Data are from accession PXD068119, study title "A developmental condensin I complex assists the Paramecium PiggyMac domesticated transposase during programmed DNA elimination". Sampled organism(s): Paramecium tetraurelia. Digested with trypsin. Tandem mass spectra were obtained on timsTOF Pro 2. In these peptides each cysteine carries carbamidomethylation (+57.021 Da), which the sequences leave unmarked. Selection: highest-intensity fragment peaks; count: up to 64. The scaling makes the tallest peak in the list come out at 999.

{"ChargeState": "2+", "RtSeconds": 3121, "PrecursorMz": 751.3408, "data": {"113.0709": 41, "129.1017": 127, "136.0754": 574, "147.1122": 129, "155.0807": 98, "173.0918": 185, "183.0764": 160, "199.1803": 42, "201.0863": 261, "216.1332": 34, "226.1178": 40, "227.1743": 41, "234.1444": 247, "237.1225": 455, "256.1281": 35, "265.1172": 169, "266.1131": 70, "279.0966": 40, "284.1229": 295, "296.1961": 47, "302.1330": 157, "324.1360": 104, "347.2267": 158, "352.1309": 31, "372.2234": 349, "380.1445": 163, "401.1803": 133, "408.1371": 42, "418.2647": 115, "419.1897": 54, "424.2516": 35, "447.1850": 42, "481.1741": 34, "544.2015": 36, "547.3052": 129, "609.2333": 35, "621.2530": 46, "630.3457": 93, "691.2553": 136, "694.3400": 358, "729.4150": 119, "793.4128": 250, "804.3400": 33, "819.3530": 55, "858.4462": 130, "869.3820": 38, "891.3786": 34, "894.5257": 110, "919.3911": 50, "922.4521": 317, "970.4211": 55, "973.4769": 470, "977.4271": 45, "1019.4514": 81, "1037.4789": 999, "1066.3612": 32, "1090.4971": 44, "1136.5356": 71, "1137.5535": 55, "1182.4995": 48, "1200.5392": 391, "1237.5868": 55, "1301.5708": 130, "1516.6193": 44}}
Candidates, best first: {"EATYDEVM(ox)EALSK": 0.99}
Modified residues: oxidation on M8
Formula: C63H100N14O26S
Calculated monoisotopic mass: 1500.6654 Da
Intensity explained: 75%
Bond coverage: 11 of 12
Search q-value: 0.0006
Precursor neutral mass: 1500.667 Da
Annotation:
147.1122 y1
234.1444 y2
347.2267 y3
418.2647 y4
547.3052 y5
694.3400 y6
793.4128 y7
922.4521 y8
1037.4789 y9
1200.5392 y10
201.0863 b2
302.1330 b3
129.1017 y1-H2O
216.1332 y2-H2O
630.3457 y6-CH4SO
729.4150 y7-CH4SO
973.4769 y9-CH4SO
1136.5356 y10-CH4SO
1237.5868 y11-CH4SO
183.0764 b2-H2O
284.1229 b3-H2O
447.1850 b4-H2O
691.2553 b6-H2O
173.0918 a2
237.1225 int(TY-CO)
265.1172 int(TY)
279.0966 int(YD)
380.1445 int(TYD)
408.1371 int(YDE)
136.0754 immonium Y